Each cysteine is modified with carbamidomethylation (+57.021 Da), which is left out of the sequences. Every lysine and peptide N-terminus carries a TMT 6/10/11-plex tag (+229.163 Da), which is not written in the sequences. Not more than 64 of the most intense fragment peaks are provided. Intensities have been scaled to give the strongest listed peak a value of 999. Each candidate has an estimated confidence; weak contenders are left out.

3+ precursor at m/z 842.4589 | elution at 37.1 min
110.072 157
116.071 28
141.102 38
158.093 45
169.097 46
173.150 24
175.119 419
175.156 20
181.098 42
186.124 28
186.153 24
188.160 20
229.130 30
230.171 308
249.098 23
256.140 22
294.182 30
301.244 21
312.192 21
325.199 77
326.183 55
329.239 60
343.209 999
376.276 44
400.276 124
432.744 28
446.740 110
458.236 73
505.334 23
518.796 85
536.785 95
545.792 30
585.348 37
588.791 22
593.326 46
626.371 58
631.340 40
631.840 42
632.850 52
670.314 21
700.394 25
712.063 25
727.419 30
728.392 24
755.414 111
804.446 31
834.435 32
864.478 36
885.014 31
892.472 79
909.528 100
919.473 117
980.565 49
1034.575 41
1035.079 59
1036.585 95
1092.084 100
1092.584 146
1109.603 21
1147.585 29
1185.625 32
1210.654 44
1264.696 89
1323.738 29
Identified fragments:
y1	175.119
y3	343.209
y4	458.236
y6	670.314
y9^2	631.340
b5	1036.585
b5^2	518.796
b7	1264.696
b7^2	632.850
b9^2	885.014
b12^2	1034.575
b13^2	1092.084
y1-NH3	158.093
y2-NH3	229.130
y3-H2O	325.199
y3-NH3	326.183
internal PA-CO	141.102
internal PA	169.097
internal FK	505.334
intact tag	230.171
y9^2 M+1	631.840
b12^2 M+1	1035.079
b13^2 M+1	1092.584
Peptide candidates:
1. NGKYDLDFKSPDDPAR [90%]
PTMs: only the fixed ones | Formula: C104[13C]12H180N25[15N]3O34 | Calculated monoisotopic mass: 2524.3530 Da | Error: +0.7 ppm | Intensity explained: 60% | Cleavages seen: 7 of 15 | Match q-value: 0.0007 | Protein: Beta-enolase (Eno3, P21550) | Position in protein: 254-269 | Stretches of unproven order: N1-D5, L6-D7, F8-K9, P11-D12, P14-A15

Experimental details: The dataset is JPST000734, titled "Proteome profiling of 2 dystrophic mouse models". Sample source (organism): Mus musculus. The sample: strain: C57BL/6 background; material: tibialis anterior muscle; health: mixed: healthy and Duchenne muscular dystrophy models; time: 16 weeks of age; multiplexed genotypes: wild type, mdx, mdx52 (3 mice each); fraction: IEF fraction 62. For digestion, trypsin was used. Instrument = Q Exactive; fragmentation = HCD.